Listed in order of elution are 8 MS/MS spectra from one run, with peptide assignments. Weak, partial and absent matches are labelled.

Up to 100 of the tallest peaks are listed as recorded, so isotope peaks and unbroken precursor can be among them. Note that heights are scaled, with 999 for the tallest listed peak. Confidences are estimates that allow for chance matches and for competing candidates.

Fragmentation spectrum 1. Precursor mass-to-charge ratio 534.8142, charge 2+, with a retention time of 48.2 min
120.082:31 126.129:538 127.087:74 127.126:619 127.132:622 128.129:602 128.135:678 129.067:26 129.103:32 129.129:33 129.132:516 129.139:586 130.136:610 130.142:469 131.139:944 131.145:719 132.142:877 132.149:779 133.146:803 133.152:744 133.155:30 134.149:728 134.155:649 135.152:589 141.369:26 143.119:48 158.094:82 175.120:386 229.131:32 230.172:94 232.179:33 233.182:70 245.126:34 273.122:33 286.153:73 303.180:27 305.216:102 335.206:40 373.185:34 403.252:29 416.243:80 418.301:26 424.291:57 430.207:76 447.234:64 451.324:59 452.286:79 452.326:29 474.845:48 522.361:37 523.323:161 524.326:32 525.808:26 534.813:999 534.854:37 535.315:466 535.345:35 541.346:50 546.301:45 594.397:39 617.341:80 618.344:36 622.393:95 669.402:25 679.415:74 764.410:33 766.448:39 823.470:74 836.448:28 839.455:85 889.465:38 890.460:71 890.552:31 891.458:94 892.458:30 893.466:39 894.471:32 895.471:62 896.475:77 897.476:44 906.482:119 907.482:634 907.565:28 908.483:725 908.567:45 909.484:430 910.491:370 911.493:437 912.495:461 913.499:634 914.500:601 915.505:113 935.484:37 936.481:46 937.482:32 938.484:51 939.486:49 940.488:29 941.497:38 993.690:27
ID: [TMTpro]-FAVGSGAR
Confidence: 0.99
Runners-up: -
Source protein: Actin-related protein 2/3 complex subunit 1A (Arpc1a, Q9R0Q6) | Species: Mus musculus | Residues whose order the peaks leave open: none
What each peak is:
- parent++, 534.81
- reporter, 131.14
- reporter, 132.14
- reporter, 133.15
- reporter, 132.15
- reporter, 133.15
- reporter, 134.15
- reporter, 131.15
- reporter, 128.14
- reporter, 134.16
- reporter, 127.13
- reporter, 127.13
- reporter, 130.14
- reporter, 128.13
- reporter, 135.15
- reporter, 129.14
- reporter, 126.13
- reporter, 129.13
- reporter, 130.14
- parent++ isotope, 535.32
- y(1)+, 175.12
- b(2)+, 523.32
- whole tag, 305.22
- b(3)+, 622.39
- y(1)-NH3+, 158.09
- y(7)+, 617.34
- b(1)+, 452.29
- y(5)-NH3+, 430.21
- b(4)+, 679.42
- b(6)+, 823.47
- y(3)-NH3+, 286.15
- y(5)+, 447.23
- a(1)+, 424.29
- y(6)+, 546.30
- a(3)+, 594.40
- b(5)+, 766.45
- y(7)+ isotope, 618.34
- y(4)-NH3+, 373.19
- int(GSGA), 273.12
- reporter, 129.13
- b(2)+ isotope, 524.33
- y(2)-NH3+, 229.13
- immonium F, 120.08
- reporter, 133.16
- y(3)+, 303.18
- parent-H2O++, 525.81

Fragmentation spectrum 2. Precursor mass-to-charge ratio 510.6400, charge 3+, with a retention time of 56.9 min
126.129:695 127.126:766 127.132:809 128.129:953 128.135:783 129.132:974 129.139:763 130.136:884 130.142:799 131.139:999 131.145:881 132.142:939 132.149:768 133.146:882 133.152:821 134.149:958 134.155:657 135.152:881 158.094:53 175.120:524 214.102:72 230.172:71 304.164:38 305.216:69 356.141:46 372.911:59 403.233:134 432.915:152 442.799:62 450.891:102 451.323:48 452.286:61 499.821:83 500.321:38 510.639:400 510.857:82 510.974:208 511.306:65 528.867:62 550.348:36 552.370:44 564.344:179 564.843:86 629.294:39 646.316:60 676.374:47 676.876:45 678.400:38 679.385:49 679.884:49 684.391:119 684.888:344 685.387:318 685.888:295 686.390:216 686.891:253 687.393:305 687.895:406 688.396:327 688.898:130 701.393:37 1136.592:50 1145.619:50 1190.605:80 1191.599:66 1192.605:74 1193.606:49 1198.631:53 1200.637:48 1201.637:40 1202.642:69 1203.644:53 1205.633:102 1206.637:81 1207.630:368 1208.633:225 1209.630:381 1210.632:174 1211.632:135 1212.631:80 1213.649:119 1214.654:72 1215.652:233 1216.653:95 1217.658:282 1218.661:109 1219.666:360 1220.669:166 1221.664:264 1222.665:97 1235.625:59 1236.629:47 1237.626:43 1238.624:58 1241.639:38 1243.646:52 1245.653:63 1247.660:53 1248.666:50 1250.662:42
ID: [TMTpro]-FK[TMTpro]NEVER
Confidence: 0.99
Runners-up: -
Source protein: Phosphatidylinositol-3,5-bisphosphate 3-phosphatase MTMR3 (Mtmr3, Q8K296) | Species: Mus musculus | Residues whose order the peaks leave open: none
What each peak is:
- reporter, 131.14
- reporter, 129.13
- reporter, 134.15
- reporter, 128.13
- reporter, 132.14
- reporter, 130.14
- reporter, 133.15
- reporter, 131.15
- reporter, 135.15
- reporter, 133.15
- reporter, 127.13
- reporter, 130.14
- reporter, 128.14
- reporter, 132.15
- reporter, 127.13
- reporter, 129.14
- reporter, 126.13
- reporter, 134.16
- y(1)+, 175.12
- parent+++, 510.64
- parent+++ isotope, 510.97
- b(4)++, 564.34
- y(3)+, 403.23
- b(4)++ isotope, 564.84
- b(3)++, 499.82
- whole tag, 305.22
- parent+++ 2nd isotope, 511.31
- b(2)++, 442.80
- b(1)+, 452.29
- y(5)+, 646.32
- y(1)-NH3+, 158.09
- y(5)-NH3+, 629.29
- b(6)++, 678.40
- b(3)++ isotope, 500.32
- y(2)+, 304.16

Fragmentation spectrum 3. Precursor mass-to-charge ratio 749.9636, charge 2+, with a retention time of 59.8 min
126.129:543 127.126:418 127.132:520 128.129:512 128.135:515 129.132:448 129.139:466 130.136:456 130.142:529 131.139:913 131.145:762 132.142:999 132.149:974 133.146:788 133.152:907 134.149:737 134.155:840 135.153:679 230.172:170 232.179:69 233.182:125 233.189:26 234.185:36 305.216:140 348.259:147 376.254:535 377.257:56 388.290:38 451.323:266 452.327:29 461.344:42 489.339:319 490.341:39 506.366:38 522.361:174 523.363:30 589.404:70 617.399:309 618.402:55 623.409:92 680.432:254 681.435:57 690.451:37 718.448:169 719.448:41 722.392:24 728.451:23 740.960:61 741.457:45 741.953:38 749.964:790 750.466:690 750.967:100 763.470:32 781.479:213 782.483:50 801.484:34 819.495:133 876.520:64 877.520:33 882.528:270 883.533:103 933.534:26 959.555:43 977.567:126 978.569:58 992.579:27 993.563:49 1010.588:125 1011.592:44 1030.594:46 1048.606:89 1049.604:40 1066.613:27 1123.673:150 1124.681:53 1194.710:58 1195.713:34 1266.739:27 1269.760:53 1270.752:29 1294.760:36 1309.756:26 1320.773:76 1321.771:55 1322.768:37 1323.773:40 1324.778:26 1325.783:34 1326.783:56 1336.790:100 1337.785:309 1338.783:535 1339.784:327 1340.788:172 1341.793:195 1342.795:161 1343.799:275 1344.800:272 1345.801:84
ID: [TMTpro]-ALQTTGTAK[TMTpro]
Confidence: 0.99
Runners-up: -
Source protein: Nuclear pore complex protein Nup98-Nup96 (Nup98, Q6PFD9) | Species: Mus musculus | Residues whose order the peaks leave open: none
What each peak is:
- reporter, 132.14
- reporter, 132.15
- reporter, 131.14
- reporter, 133.15
- reporter, 134.16
- parent++, 749.96
- reporter, 133.15
- reporter, 131.15
- reporter, 134.15
- parent++ isotope, 750.47
- reporter, 135.15
- reporter, 126.13
- b(1)+, 376.25
- reporter, 130.14
- reporter, 127.13
- reporter, 128.14
- reporter, 128.13
- reporter, 129.14
- reporter, 130.14
- reporter, 129.13
- reporter, 127.13
- b(2)+, 489.34
- b(3)+, 617.40
- y(6)+, 882.53
- y(1)+, 451.32
- y(4)+, 680.43
- y(5)+, 781.48
- y(2)+, 522.36
- b(4)+, 718.45
- y(8)+, 1123.67
- a(1)+, 348.26
- whole tag, 305.22
- b(5)+, 819.50
- b(7)+, 977.57
- y(7)+, 1010.59
- y(6)+ isotope, 883.53
- parent++ 2nd isotope, 750.97
- y(3)+, 623.41
- b(8)+, 1048.61
- a(3)+, 589.40
- b(6)+, 876.52
- parent-H2O++, 740.96
- b(7)+ isotope, 978.57
- y(4)+ isotope, 681.44
- b(1)+ isotope, 377.26
- b(3)+ isotope, 618.40
- y(8)+ isotope, 1124.68
- y(5)+ isotope, 782.48
- y(7)-NH3+, 993.56
- b(8)-H2O+, 1030.59
- parent-H2O++ isotope, 741.46
- y(7)+ isotope, 1011.59
- b(7)-H2O+, 959.56
- a(2)+, 461.34
- b(4)+ isotope, 719.45
- b(8)+ isotope, 1049.60
- b(2)+ isotope, 490.34
- parent-H2O++ 2nd isotope, 741.95
- a(4)+, 690.45
- b(5)-H2O+, 801.48
- b(6)+ isotope, 877.52
- y(5)-H2O+, 763.47
- y(2)+ isotope, 523.36
- y(1)+ isotope, 452.33
- y(7)-H2O+, 992.58

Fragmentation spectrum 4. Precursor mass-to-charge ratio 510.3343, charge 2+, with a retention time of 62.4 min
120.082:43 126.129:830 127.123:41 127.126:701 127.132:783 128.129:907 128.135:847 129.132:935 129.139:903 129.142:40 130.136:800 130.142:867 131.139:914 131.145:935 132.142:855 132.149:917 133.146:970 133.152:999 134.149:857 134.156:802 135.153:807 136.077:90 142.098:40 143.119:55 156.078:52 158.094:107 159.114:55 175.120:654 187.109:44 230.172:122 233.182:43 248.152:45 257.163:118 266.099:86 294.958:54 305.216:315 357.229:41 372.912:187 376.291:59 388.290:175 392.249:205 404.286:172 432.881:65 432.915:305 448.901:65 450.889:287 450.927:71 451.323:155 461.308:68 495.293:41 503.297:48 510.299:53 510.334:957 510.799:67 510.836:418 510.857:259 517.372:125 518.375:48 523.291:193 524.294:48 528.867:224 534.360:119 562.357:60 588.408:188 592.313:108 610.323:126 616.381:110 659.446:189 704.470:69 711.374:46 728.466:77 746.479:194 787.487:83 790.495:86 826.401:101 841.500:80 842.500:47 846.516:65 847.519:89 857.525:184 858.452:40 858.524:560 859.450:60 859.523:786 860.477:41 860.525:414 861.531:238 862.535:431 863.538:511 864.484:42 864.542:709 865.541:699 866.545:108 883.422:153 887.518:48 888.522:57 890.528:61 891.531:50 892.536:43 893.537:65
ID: [TMTpro]-VLAASVR
Confidence: 0.95
Runners-up: -
Source protein: Zinc finger protein 787 (Znf787, Q8BIF9) | Species: Mus musculus | Residues whose order the peaks leave open: none
What each peak is:
- reporter, 133.15
- reporter, 133.15
- parent++, 510.33
- reporter, 129.13
- reporter, 131.15
- reporter, 132.15
- reporter, 131.14
- reporter, 128.13
- reporter, 129.14
- reporter, 130.14
- reporter, 134.15
- reporter, 132.14
- reporter, 128.14
- reporter, 126.13
- reporter, 135.15
- reporter, 134.16
- reporter, 130.14
- reporter, 127.13
- reporter, 127.13
- y(1)+, 175.12
- parent++ isotope, 510.84
- whole tag, 305.22
- b(5)+, 746.48
- b(4)+, 659.45
- b(3)+, 588.41
- b(1)+, 404.29
- b(2)+, 517.37
- y(2)-NH3+, 257.16
- y(6)+, 616.38
- y(1)-NH3+, 158.09
- b(5)-H2O+, 728.47
- a(1)+, 376.29
- b(2)+ isotope, 518.38
- y(5)+, 503.30
- reporter, 127.12
- reporter, 129.14

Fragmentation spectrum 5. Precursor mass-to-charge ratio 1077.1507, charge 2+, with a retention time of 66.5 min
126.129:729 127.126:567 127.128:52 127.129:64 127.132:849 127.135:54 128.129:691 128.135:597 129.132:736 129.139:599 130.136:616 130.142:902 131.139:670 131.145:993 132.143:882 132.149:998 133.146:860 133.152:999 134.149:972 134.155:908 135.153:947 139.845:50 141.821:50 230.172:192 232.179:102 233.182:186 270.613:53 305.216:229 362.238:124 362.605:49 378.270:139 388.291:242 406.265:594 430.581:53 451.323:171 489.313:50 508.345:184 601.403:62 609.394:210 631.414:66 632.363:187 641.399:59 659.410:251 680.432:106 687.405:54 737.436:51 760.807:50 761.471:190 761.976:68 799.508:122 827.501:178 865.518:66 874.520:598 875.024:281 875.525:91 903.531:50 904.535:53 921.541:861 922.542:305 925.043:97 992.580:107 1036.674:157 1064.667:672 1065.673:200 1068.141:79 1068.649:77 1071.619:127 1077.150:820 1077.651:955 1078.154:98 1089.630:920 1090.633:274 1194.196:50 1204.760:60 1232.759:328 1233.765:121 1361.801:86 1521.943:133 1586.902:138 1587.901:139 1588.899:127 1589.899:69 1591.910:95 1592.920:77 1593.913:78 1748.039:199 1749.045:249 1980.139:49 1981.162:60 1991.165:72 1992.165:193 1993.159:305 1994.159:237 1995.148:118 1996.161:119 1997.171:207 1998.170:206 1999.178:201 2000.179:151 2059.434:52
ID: [TMTpro]-TPEK[TMTpro]PAPGSATGK[TMTpro]
Confidence: 0.99
Runners-up: -
Source protein: Ankyrin-2 (Ank2, Q8C8R3) | Species: Mus musculus | Residues whose order the peaks leave open: P2-E3, P7-S9
What each peak is:
- reporter, 133.15
- reporter, 132.15
- reporter, 131.15
- reporter, 134.15
- parent++ isotope, 1077.65
- reporter, 135.15
- y(9)+, 1089.63
- reporter, 134.16
- reporter, 130.14
- reporter, 132.14
- y(7)+, 921.54
- reporter, 133.15
- reporter, 127.13
- parent++, 1077.15
- reporter, 129.13
- reporter, 126.13
- reporter, 128.13
- b(4)+, 1064.67
- reporter, 131.14
- reporter, 130.14
- reporter, 129.14
- y(12)++, 874.52
- reporter, 128.14
- b(1)+, 406.27
- reporter, 127.13
- b(6)+, 1232.76
- y(7)+ isotope, 922.54
- y(12)++ isotope, 875.02
- y(9)+ isotope, 1090.63
- int(PEK[TMTpro]), 659.41
- y(12)+ isotope, 1749.05
- whole tag, 305.22
- y(3)+, 609.39
- b(4)+ isotope, 1065.67
- y(12)+, 1748.04
- y(10)++, 761.47
- b(3)+, 632.36
- y(2)+, 508.35
- int(PEK[TMTpro]PA), 827.50
- y(1)+, 451.32
- a(4)+, 1036.67
- a(1)+, 378.27
- y(10)+, 1521.94
- y(9)-H2O+, 1071.62
- b(6)+ isotope, 1233.77
- y(8)+, 992.58
- y(4)+, 680.43
- parent++ 2nd isotope, 1078.15
- y(12)++ 2nd isotope, 875.53
- parent-H2O++, 1068.14
- parent-H2O++ isotope, 1068.65
- y(10)++ isotope, 761.98
- y(12)-H2O++, 865.52
- reporter, 127.13
- int(K[TMTpro]PA), 601.40
- a(6)+, 1204.76
- int(PEK[TMTpro]-H2O), 641.40
- reporter, 127.14
- y(7)-H2O+ isotope, 904.54
- reporter, 127.13
- b(9)++, 737.44
- y(7)-H2O+, 903.53

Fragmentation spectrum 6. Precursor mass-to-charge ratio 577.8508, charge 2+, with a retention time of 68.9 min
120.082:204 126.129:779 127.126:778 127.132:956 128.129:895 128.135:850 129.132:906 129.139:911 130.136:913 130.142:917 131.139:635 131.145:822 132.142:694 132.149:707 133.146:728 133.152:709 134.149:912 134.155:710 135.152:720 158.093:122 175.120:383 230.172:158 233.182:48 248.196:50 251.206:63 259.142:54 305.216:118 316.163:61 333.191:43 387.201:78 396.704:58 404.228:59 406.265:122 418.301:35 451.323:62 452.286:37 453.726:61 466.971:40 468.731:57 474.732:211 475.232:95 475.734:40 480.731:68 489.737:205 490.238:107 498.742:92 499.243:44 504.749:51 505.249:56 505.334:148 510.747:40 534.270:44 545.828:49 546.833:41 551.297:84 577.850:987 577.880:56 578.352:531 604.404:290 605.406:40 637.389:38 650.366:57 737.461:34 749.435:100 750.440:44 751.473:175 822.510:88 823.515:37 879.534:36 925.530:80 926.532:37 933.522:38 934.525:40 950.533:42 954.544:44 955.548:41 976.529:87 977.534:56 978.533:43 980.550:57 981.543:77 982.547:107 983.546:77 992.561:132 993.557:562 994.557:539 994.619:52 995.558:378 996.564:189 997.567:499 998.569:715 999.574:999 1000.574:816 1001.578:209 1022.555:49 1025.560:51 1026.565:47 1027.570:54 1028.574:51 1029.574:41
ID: [TMTpro]-TVVFAGTR
Confidence: 0.99
Runners-up: -
Source protein: Plexin-A1 (Plxna1, P70206) | Species: Mus musculus | Residues whose order the peaks leave open: none
What each peak is:
- parent++, 577.85
- reporter, 127.13
- reporter, 130.14
- reporter, 130.14
- reporter, 134.15
- reporter, 129.14
- reporter, 129.13
- reporter, 128.13
- reporter, 128.14
- reporter, 131.15
- reporter, 126.13
- reporter, 127.13
- reporter, 133.15
- reporter, 135.15
- reporter, 134.16
- reporter, 133.15
- reporter, 132.15
- reporter, 132.14
- reporter, 131.14
- parent++ isotope, 578.35
- y(1)+, 175.12
- b(3)+, 604.40
- immonium F, 120.08
- b(4)+, 751.47
- b(2)+, 505.33
- b(1)+, 406.27
- y(1)-NH3+, 158.09
- whole tag, 305.22
- y(7)+, 749.44
- b(5)+, 822.51
- y(5)+, 551.30
- y(4)-NH3+, 387.20
- y(3)-NH3+, 316.16
- y(4)+, 404.23
- y(6)+, 650.37
- y(2)-NH3+, 259.14
- y(5)-NH3+, 534.27
- y(7)+ isotope, 750.44
- y(3)+, 333.19
- b(3)+ isotope, 605.41
- b(5)+ isotope, 823.52
- b(6)+, 879.53

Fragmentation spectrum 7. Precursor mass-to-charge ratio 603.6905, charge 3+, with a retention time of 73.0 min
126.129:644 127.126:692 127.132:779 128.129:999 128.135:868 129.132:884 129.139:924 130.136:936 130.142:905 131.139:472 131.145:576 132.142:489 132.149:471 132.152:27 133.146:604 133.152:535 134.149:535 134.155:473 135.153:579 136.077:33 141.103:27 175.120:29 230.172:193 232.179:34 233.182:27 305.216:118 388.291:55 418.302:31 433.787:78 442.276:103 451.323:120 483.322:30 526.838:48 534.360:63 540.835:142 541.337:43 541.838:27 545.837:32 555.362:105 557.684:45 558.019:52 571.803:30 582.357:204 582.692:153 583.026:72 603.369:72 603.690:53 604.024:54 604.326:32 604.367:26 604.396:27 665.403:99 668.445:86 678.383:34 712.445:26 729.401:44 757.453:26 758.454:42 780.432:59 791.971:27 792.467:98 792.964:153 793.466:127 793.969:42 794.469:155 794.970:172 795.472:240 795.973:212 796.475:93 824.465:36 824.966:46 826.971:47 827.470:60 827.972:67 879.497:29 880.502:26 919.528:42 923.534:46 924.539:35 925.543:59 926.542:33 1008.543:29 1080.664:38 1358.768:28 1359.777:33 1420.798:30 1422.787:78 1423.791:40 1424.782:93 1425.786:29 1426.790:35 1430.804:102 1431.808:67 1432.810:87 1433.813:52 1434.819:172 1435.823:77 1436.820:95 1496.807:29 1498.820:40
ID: [TMTpro]-K[TMTpro]EVDMM[Oxidation]K[TMTpro]
Confidence: 0.70
Runners-up: [TMTpro]-K[TMTpro]EVDM[Oxidation]MK[TMTpro] (confidence 0.20)
Source protein: N(G),N(G)-dimethylarginine dimethylaminohydrolase 1 (Ddah1, Q9CWS0) | Species: Mus musculus
What each peak is under the best match:
- reporter, 128.13
- reporter, 130.14
- reporter, 129.14
- reporter, 130.14
- reporter, 129.13
- reporter, 128.14
- reporter, 127.13
- reporter, 127.13
- reporter, 126.13
- reporter, 133.15
- reporter, 135.15
- reporter, 131.15
- reporter, 133.15
- reporter, 134.15
- reporter, 132.14
- reporter, 134.16
- reporter, 131.14
- reporter, 132.15
- parent-CH4SO+++, 582.36
- parent-CH4SO+++ isotope, 582.69
- b(4)++, 540.84
- y(1)+, 451.32
- whole tag, 305.22
- y(3)-CH4SO+, 665.40
- b(2)++, 433.79
- parent-CH4SO+++ 2nd isotope, 583.03
- y(2)-CH4SO+, 534.36
- y(4)-CH4SO+, 780.43
- parent+++ isotope, 604.02
- parent+++, 603.69
- y(3)+, 729.40
- b(4)++ isotope, 541.34
- b(4)+, 1080.66
- b(3)++, 483.32
- y(6)-CH4SO+, 1008.54
- y(5)-CH4SO+, 879.50
- b(4)++ 2nd isotope, 541.84
- reporter, 132.15
- y(5)-CH4SO+ isotope, 880.50

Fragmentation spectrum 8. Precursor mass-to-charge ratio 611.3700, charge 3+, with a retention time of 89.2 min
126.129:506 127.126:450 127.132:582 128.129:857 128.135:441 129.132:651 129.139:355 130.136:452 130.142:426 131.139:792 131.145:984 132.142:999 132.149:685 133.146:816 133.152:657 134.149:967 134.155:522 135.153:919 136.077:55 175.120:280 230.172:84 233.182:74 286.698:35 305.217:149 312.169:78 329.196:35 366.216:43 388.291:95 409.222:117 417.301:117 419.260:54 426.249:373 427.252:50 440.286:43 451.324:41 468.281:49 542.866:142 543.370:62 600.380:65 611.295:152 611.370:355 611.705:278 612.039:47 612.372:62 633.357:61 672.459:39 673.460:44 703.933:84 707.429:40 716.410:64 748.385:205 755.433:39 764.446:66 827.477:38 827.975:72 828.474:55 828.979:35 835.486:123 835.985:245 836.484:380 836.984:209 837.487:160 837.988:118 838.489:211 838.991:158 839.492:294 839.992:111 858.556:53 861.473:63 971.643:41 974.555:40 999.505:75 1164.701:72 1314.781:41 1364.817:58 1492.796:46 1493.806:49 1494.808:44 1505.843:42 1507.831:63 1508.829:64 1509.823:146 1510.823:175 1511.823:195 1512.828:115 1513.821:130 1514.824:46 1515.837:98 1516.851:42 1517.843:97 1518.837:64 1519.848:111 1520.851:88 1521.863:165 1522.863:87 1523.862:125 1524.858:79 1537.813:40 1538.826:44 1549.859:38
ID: [TMTpro]-NVDDILK[TMTpro]PPGR
Confidence: 0.99
Runners-up: -
Source protein: YLP motif-containing protein 1 (Ylpm1, Q9R0I7) | Species: Mus musculus | Residues whose order the peaks leave open: P9-G10
What each peak is:
- reporter, 132.14
- reporter, 131.15
- reporter, 134.15
- reporter, 135.15
- reporter, 128.13
- reporter, 133.15
- reporter, 131.14
- reporter, 132.15
- reporter, 133.15
- reporter, 129.13
- reporter, 127.13
- reporter, 134.16
- reporter, 126.13
- reporter, 130.14
- reporter, 127.13
- reporter, 128.14
- reporter, 130.14
- y(4)+, 426.25
- parent+++, 611.37
- reporter, 129.14
- y(1)+, 175.12
- parent+++ isotope, 611.71
- b(4)+, 748.39
- whole tag, 305.22
- y(7)++, 542.87
- y(4)-NH3+, 409.22
- b(7)++, 703.93
- y(3)-NH3+, 312.17
- y(8)++, 600.38
- b(5)+, 861.47
- parent+++ 3rd isotope, 612.37
- y(7)++ isotope, 543.37
- b(3)+, 633.36
- b(1)+, 419.26
- y(5)+, 858.56
- y(4)+ isotope, 427.25
- parent+++ 2nd isotope, 612.04
- y(6)+, 971.64
- y(9)+, 1314.78
- y(10)++, 707.43
- b(6)+, 974.56
- y(3)+, 329.20

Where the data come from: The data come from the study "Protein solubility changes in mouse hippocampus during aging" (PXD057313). The sample was obtained from Mus musculus. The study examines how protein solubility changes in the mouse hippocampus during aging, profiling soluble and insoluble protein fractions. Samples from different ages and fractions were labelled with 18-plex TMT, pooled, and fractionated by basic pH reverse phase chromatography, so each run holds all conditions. Recorded for this sample: run type: fraction series; material: hippocampus; fraction: 6. The digesting enzyme was trypsin. Precursors were fragmented using HCD; instrument: Orbitrap Exploris 480.